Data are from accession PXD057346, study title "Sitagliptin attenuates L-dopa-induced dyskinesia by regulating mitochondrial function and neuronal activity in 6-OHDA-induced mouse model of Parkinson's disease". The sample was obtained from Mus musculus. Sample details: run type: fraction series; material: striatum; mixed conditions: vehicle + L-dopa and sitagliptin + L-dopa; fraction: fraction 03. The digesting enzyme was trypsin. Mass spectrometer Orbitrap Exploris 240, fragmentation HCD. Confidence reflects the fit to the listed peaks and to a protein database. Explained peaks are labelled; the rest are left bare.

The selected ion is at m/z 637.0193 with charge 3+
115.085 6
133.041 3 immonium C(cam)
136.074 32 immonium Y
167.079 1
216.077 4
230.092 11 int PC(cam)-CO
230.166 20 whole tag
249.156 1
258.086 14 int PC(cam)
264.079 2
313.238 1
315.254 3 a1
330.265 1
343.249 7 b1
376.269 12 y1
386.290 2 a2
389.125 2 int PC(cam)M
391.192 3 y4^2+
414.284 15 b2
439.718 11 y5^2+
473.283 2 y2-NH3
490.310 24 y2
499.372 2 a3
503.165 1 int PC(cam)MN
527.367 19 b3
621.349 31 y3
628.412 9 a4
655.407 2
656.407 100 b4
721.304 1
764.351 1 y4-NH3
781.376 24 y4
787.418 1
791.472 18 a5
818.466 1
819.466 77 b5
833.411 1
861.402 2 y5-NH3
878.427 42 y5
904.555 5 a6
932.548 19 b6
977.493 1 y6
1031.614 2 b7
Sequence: (tmt)-LALEYIVPC(cam)MNK(tmt)
Reliability: 99%
Mods: a TMT 6/10/11-plex tag on the N-terminus, carbamidomethylation on C9 and a TMT 6/10/11-plex tag on K12
Precursor mass error: -13.5 ppm
Backbone bonds with an ion: 11 of 11
Taxon: Mus musculus
Measured neutral mass: 1908.036 Da